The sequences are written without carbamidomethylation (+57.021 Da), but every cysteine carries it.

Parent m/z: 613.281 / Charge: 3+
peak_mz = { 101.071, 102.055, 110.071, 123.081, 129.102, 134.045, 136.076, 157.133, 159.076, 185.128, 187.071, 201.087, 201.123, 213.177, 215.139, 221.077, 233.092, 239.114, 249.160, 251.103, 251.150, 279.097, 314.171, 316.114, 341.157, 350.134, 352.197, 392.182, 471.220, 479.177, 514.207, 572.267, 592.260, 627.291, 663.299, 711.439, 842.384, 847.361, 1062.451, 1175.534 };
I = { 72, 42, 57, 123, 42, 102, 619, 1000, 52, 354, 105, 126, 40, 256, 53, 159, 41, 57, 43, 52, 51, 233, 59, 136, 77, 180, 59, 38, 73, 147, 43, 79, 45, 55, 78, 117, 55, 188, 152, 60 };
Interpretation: ALYDAELSQM[+15.9949]QTHISD
Conf.: 0.99
Mods: oxidation on M10
Calculated mass: 1836.8200 Da
Bonds covered: 8 of 15
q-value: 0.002
Peptide ends: one end was not made by the enzyme
Order not fixed by the main ion series: A1-L2, Y3-E6, S8-Q9, M10-Q11, H13-I14
Assigned peaks: 101.07 = imm. Q | 102.06 = imm. E | 110.07 = imm. H | 134.05 = y1 | 136.08 = imm. Y | 157.13 = a2 | 159.08 = internal DA-CO | 185.13 = b2 | 187.07 = internal DA | 201.09 = internal AE | 201.12 = internal LS | 221.08 = y2 | 239.11 = internal TH | 251.10 = internal YD-CO | 251.15 = internal HI | 279.10 = internal YD | 314.17 = internal AEL | 316.11 = internal DAE | 350.13 = internal YDA | 352.20 = internal THI | 392.18 = internal LYD | 471.22 = y4 | 479.18 = internal YDAE | 514.21 = internal M[+15.9949]QTH | 572.27 = y5 | 663.30 = b6 | 847.36 = y7 | 1062.45 = y9 | 1175.53 = y10

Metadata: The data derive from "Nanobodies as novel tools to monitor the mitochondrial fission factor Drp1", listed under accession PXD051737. The sample was sourced from Homo sapiens. The sample: strain: U2OS; material: cell lysate pull-down (bound fraction); extract: nanotrap immunoprecipitation. The digest was prepared with trypsin. Analysis was carried out on Q Exactive HF. Multiply charged fragments may be listed at their singly charged m/z, since the data were charge-deconvoluted.